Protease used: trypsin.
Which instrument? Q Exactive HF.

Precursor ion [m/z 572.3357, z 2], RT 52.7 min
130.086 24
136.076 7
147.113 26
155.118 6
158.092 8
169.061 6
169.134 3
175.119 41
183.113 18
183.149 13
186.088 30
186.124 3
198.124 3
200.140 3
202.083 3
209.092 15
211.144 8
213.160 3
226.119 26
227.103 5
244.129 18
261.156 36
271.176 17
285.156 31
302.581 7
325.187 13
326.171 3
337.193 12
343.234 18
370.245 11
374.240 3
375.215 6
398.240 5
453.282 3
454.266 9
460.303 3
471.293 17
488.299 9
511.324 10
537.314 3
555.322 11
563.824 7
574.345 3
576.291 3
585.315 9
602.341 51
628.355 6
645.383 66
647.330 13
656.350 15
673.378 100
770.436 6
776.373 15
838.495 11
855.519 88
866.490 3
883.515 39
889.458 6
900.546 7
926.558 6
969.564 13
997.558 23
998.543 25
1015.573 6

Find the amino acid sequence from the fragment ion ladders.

From precursor m/z 572.3357 and charge 2+, the neutral mass comes to 1142.657 Da.

Start at 19.018 (water plus a proton) and follow the y series from the C-terminus:
y1 147.113: +128.095 = K
y2 261.156: +114.043 = N
y3 374.240: +113.084 = L/I
y4 471.293: +97.053 = P
MH+ exceeds the last y ion by 672.37, corresponding to a stretch of undetermined residues

The b-ion series, read from the N-terminus, with a start of 1.007 (one proton):
b? 375.215: +374.208 = a stretch of undetermined residues
b? 488.299: +113.084 = L/I
b? 602.341: +114.042 = N
b? 673.378: +71.037 = A
b? 770.436: +97.058 = P
b? 883.515: +113.079 = L/I
b? 997.558: +114.043 = N
Step from the last b ion to MH+ less water: 128.10 = K

So far the sequence reads [374.208]LNAPLNK, with masses in place of the unread parts. L = Leu or Ile.

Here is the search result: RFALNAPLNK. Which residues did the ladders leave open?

RFA accounts for the 374.208 gap (calc. 374.207).
Peptide mass: 1142.656 Da (calculated).

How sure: 99%
Peak assignments: 130.086 -> y1-NH3, 147.113 -> y1, 158.092 -> internal-NA-CO, 183.149 -> internal-PL-CO, 186.088 -> internal-NA, 211.144 -> internal-PL, 244.129 -> y2-NH3, 261.156 -> y2, 325.187 -> internal-PLN, 337.193 -> b6^2, 374.240 -> y3, 375.215 -> b3, 453.282 -> y4-H2O, 454.266 -> y4-NH3, 460.303 -> a4, 471.293 -> y4, 488.299 -> b4, 563.824 -> prec-NH3^2, 574.345 -> a5, 585.315 -> b5-NH3, 602.341 -> b5, 645.383 -> a6, 656.350 -> b6-NH3, 673.378 -> b6, 770.436 -> b7, 855.519 -> a8, 866.490 -> b8-NH3, 883.515 -> b8, 969.564 -> a9, 997.558 -> b9